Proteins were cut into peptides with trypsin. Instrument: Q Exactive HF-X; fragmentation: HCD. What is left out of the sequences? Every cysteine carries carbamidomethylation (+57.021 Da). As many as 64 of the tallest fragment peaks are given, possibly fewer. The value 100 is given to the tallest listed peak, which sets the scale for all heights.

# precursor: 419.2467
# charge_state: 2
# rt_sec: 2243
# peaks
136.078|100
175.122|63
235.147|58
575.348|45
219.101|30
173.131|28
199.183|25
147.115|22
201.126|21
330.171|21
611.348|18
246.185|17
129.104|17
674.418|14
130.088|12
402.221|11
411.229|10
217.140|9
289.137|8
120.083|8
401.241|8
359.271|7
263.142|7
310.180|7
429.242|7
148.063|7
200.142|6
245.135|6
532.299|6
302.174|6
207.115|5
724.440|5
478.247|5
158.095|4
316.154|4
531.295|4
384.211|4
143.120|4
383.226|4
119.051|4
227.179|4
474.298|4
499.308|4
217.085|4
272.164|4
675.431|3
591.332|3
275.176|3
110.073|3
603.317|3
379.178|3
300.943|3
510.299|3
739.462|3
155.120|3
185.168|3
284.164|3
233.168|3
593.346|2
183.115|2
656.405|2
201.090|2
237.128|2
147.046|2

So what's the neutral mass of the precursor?
First m/z − 1.00728, then × 2: 836.479 Da.

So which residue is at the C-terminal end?
K = lysine.

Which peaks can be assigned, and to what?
[(136.078, "imm Y"), (235.147, "a2"), (575.348, "y5"), (173.131, "internal VT-28"), (147.115, "y1"), (201.126, "internal VT"), (330.171, "internal TDI"), (246.185, "y2"), (129.104, "y1-18"), (674.418, "y6"), (130.088, "y1-17"), (359.271, "y3"), (263.142, "b2"), (429.242, "internal VTDI"), (245.135, "b2-18"), (316.154, "internal VTD"), (474.298, "y4"), (217.085, "internal TD"), (183.115, "internal VT-18"), (656.405, "y6-18")]

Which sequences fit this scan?
YVTDIVK
Match confidence: very high

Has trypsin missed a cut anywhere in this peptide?
None present.